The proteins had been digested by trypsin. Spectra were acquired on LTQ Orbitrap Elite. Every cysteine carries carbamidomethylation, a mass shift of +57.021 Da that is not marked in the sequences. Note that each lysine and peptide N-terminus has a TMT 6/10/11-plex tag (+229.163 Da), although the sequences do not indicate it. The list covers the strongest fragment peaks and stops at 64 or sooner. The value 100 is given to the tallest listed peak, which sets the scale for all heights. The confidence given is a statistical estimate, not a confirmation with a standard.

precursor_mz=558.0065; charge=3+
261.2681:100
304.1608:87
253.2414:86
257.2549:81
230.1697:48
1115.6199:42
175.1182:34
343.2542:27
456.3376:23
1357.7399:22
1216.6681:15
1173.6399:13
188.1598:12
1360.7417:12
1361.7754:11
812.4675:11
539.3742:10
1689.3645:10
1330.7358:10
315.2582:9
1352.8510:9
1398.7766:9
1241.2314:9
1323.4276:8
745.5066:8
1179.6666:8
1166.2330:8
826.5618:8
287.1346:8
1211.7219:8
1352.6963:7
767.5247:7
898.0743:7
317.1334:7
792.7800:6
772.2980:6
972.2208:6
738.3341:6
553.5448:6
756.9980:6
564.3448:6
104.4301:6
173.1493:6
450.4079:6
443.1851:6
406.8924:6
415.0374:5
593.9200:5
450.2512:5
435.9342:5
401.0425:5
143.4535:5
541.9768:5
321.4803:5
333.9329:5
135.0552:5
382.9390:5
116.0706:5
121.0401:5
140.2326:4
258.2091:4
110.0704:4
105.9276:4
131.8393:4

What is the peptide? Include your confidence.
LLTPLEKDER
Match probability: 99%
Other contenders: -

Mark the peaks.
  175.1182 y1 +R
  304.1608 y2 +E
  1115.6199 y7
  1216.6681 y8 +T
  343.2542 b1 +L
  456.3376 b2 +L
  767.5247 b5 +TPL
  287.1346 y2-NH3
  539.3742 b3-H2O
  315.2582 a1
  812.4675 internal PLEKD
  230.1697 cleaved tag

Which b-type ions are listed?
b1, b2 and b5.

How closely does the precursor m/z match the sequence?
m/z (calc) = 558.0064; error = +0.2 ppm.

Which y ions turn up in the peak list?
y1, y2, y7 and y8.